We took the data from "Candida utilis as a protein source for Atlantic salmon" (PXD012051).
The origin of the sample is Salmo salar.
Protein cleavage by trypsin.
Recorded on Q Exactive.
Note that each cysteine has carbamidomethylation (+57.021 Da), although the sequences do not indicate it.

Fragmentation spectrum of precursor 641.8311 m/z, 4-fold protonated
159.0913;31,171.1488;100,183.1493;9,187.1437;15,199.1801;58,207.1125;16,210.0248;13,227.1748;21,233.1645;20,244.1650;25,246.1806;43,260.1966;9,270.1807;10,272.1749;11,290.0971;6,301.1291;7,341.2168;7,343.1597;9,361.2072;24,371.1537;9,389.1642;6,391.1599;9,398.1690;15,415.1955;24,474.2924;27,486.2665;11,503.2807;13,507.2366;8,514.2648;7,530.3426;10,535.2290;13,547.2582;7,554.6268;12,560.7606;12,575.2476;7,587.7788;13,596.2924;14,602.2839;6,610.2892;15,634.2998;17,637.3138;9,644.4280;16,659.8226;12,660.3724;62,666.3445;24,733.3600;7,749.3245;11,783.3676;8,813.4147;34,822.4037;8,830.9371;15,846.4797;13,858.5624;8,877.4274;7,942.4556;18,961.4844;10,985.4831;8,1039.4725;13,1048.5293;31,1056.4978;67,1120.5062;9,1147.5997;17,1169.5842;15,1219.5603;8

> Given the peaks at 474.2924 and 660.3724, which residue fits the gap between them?
Gap 186.0800: tryptophan (W), residue mass 186.0793.

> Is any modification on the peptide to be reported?
No modification to report.

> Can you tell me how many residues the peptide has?
A total of 22 residues.

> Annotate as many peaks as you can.
246.18 (y2 +VK), 361.21 (y3 +D), 474.29 (y4 +I), 660.37 (y5 +W), 846.48 (y7 +SV), 961.48 (y8 +D), 1048.53 (y9 +S), 1147.60 (y10 +V), 822.40 (y21^3), 270.18 (b3 +VVA), 733.36 (b6 +YYH), 659.82 (b11^2), 171.15 (a2), 290.10 (internal SDS), 343.16 (internal NEV), 389.16 (internal VSDS), 398.17 (internal AYY), 415.20 (internal WID), 486.27 (internal SVWI), 514.26 (internal VWID), 535.23 (internal AYYH), 159.09 (immonium W)

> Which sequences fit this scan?
- VVAYYHVDKNEVVSDSVWIDVK (99%)

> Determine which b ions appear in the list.
b3, b6 and b11.

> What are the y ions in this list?
y2, y3, y4, y5, y7, y8, y9, y10 and y21.

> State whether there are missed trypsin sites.
After K9; 1 in total.

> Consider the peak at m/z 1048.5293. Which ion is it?
Peak m/z 1048.5293 -> y9: the last 9 residues (SDSVWIDVK), charge 1+.